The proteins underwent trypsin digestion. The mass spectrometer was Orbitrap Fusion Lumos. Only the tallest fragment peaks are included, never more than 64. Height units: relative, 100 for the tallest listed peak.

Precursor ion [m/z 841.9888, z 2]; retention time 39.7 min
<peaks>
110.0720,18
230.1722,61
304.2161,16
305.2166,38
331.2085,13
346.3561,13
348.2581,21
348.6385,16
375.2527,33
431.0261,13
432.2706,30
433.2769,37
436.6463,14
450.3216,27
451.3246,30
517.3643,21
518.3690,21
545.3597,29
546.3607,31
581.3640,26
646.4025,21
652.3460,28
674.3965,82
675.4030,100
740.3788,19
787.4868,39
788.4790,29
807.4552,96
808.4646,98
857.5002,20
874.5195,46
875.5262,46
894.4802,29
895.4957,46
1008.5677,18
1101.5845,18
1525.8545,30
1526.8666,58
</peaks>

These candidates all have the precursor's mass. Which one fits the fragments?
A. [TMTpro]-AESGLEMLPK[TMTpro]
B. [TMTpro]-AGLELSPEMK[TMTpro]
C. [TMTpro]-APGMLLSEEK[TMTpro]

Final answer: B, [TMTpro]-AGLELSPEMK[TMTpro]. Totals of matched b and y ions: 1 for A, 8 for B and 1 for C.

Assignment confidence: 0.99
Identified fragments: b4 = 675.4030, y4 = 808.4646, y5 = 895.4957, b6 = 875.5262, cleaved tag = 305.2166, b2 = 433.2769, b3 = 546.3607, y1 = 451.3246, a1 = 348.2581, a3 = 518.3690, b6-H2O = 857.5002, y6 = 1008.5677